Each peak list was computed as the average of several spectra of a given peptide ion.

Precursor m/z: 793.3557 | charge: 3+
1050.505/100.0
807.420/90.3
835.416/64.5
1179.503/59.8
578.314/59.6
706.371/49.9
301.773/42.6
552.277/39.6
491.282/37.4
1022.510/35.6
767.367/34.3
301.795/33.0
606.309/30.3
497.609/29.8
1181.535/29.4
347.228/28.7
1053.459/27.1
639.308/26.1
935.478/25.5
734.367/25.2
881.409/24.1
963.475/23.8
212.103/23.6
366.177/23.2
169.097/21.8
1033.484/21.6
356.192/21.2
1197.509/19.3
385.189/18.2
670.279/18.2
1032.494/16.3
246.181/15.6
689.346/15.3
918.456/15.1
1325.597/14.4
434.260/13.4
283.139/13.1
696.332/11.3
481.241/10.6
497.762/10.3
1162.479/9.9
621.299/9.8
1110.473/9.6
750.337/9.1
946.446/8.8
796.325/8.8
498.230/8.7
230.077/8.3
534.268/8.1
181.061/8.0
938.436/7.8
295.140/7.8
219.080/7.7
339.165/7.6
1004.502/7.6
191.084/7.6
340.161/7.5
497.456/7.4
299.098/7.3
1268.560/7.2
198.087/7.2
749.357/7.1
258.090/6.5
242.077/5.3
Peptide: APNTPASGANGDGSMS(+27.99)QTQSGSTVK 80% or APNTPASGANGDGSMSQT(+27.99)QSGSTVK 15%
The doubt is over which residue is modified.
Explained peaks (best match): 246.181 y2 | 347.228 y3 | 434.260 y4 | 491.282 y5 | 578.314 y6 | 706.371 y7 | 807.420 y8 | 935.478 y9 | 1050.505 y10 | 1181.535 y11 | 1325.597 y13 | 169.097 b2 | 283.139 b3 | 481.241 b5 | 552.277 b6 | 639.308 b7 | 696.332 b8 | 767.367 b9 | 881.409 b10 | 938.436 b11 | 1053.459 b12 | 1110.473 b13 | 1197.509 b14 | 689.346 y7-NH3 | 918.456 y9-NH3 | 1032.494 y10-H2O | 1033.484 y10-NH3 | 366.177 b4-H2O | 534.268 b6-H2O | 621.299 b7-H2O | 750.337 b9-NH3 | 1179.503 b14-H2O | 191.084 int. SM-CO | 212.103 int. PN | 219.080 int. SM | 230.077 int. GDG | 498.230 int. PASGAN

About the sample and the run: Sample origin: Escherichia coli. Fragmentation | HCD.